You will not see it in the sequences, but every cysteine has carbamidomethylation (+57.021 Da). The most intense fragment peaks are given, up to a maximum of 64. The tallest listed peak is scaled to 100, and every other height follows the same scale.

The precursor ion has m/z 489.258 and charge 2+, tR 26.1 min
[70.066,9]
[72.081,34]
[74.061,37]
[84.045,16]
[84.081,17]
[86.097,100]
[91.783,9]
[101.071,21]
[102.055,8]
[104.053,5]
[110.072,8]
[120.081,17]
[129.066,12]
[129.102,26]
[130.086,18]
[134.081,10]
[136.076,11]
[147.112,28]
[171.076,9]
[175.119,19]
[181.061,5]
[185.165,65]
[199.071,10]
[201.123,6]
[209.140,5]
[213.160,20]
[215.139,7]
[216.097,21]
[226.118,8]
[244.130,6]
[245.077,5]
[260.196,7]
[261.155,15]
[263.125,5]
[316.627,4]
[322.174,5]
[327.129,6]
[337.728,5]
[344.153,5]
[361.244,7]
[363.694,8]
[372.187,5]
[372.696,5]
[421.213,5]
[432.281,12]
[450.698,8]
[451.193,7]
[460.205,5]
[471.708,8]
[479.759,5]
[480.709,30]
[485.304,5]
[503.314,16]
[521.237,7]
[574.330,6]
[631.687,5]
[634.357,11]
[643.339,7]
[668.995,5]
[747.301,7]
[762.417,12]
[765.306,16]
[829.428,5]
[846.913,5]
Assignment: TNQMAATIK
Probability: 99%
Other contenders: none found
Elemental formula: C40H72N12O14S
Protein: Protein RUFY3 (Rufy3, Q9D394)
Residues: 433-441
Precursor neutral mass: 976.501 Da
Residues whose order the peaks leave open: T1-N2
Labelled peaks:
[70.066,9] (n/a)
[72.081,34] (n/a)
[74.061,37] (a1+)
[84.045,16] (imm Q-NH3)
[84.081,17] (imm K-NH3)
[86.097,100] (imm L/I)
[91.783,9] (n/a)
[101.071,21] (imm Q)
[102.055,8] (n/a)
[104.053,5] (imm M)
[110.072,8] (n/a)
[120.081,17] (n/a)
[129.066,12] (n/a)
[129.102,26] (y1-H2O+)
[130.086,18] (y1-NH3+)
[134.081,10] (n/a)
[136.076,11] (n/a)
[147.112,28] (y1+)
[171.076,9] (n/a)
[175.119,19] (n/a)
[181.061,5] (n/a)
[185.165,65] (n/a)
[199.071,10] (b2-NH3+)
[201.123,6] (n/a)
[209.140,5] (n/a)
[213.160,20] (n/a)
[215.139,7] (n/a)
[216.097,21] (b2+)
[226.118,8] (internal AAT-H2O)
[244.130,6] (internal AAT)
[245.077,5] (n/a)
[260.196,7] (y2+)
[261.155,15] (n/a)
[263.125,5] (n/a)
[316.627,4] (n/a)
[322.174,5] (n/a)
[327.129,6] (b3-NH3+)
[337.728,5] (n/a)
[344.153,5] (b3+)
[361.244,7] (y3+)
[363.694,8] (n/a)
[372.187,5] (n/a)
[372.696,5] (n/a)
[421.213,5] (n/a)
[432.281,12] (y4+)
[450.698,8] (n/a)
[451.193,7] (n/a)
[460.205,5] (n/a)
[471.708,8] (n/a)
[479.759,5] (n/a)
[480.709,30] (n/a)
[485.304,5] (y5-H2O+)
[503.314,16] (y5+)
[521.237,7] (n/a)
[574.330,6] (n/a)
[631.687,5] (n/a)
[634.357,11] (y6+)
[643.339,7] (n/a)
[668.995,5] (n/a)
[747.301,7] (n/a)
[762.417,12] (y7+)
[765.306,16] (n/a)
[829.428,5] (n/a)
[846.913,5] (n/a)

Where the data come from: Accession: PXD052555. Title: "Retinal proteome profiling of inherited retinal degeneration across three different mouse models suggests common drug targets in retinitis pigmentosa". The sample analysed here came from Mus musculus. Frozen retinas ground in liquid nitrogen, lysed in SDC buffer, reduced with TCEP, alkylated with chloroacetamide, digested with Lys-C and trypsin, desalted on C18; label-free DDA LC-MS/MS on Q Exactive, MaxQuant/MaxLFQ quantification. Experimental condition: material: retina; genotype: wild type; health: healthy; time: postnatal day 38; setting: dark rearing to postnatal day 28, then cyclic light rearing for 9 days; sex: female. The protease here was trypsin. The instrument in this experiment was Q Exactive; ions were fragmented by HCD.